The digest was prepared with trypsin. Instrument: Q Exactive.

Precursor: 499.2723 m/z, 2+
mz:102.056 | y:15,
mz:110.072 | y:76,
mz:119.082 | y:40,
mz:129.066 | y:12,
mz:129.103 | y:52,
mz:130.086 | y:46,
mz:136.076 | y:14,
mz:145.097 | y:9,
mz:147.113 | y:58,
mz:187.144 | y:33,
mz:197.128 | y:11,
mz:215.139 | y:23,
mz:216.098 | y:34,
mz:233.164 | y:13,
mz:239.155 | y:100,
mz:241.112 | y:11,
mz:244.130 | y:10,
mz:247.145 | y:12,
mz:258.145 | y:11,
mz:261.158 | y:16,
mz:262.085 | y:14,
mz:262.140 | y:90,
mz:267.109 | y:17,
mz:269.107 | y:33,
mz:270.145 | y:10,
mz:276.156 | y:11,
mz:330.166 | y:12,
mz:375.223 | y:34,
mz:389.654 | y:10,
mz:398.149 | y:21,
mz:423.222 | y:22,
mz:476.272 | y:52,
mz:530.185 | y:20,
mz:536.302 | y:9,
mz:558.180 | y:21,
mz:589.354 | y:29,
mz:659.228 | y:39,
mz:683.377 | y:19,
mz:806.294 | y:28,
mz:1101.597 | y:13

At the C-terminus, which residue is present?
Lysine (K)

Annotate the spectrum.
102.056 = imm E, 129.103 = y1-H2O, 130.086 = y1-NH3, 147.113 = y1, 216.098 = b2, 258.145 = y2-H2O, 276.156 = y2, 423.222 = y3, 683.377 = y5

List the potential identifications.
  TNVFLFEK 0.99
Apparently also in the isolation window: TC[+57.0215]MHEFVLTLDK (3+, m/z 498.58): 262.085 = b2, 262.140 = y2, 375.223 = y3, 476.272 = y4, 530.185 = b4, 589.354 = y5, 659.228 = b5, 806.294 = b6, 1101.597 = y9